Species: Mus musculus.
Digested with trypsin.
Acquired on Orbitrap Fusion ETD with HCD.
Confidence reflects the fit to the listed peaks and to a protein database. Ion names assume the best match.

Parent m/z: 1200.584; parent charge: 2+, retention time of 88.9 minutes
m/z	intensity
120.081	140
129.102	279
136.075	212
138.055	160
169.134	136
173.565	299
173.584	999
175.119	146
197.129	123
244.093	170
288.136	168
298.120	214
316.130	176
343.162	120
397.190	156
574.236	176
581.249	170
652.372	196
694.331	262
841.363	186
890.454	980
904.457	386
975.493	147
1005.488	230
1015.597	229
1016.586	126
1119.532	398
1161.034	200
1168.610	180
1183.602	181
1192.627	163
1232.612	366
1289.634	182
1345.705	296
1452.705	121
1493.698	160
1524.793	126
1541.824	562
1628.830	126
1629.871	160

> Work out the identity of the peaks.
890.454,y8
1541.824,y14
1119.532,y10
1232.612,y11
1345.705,y12
129.102,y1-H2O
694.331,y6
1005.488,y9
298.120,b2-H2O
652.372,int PVLLND
841.363,b7-H2O
316.130,b2
581.249,y5
244.093,int DQ
288.136,a2
1493.698,b13-NH3
397.190,b3-H2O
169.134,int PV-CO
1628.830,y15
1524.793,y14-NH3
197.129,int PV
343.162,int VDQ

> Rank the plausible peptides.
EWVDQNSPVLLNDPVLC(+45.99)DVAK - 99%

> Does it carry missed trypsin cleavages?
Zero.

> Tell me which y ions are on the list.
y5, y6, y8, y9, y10, y11, y12, y14 and y15.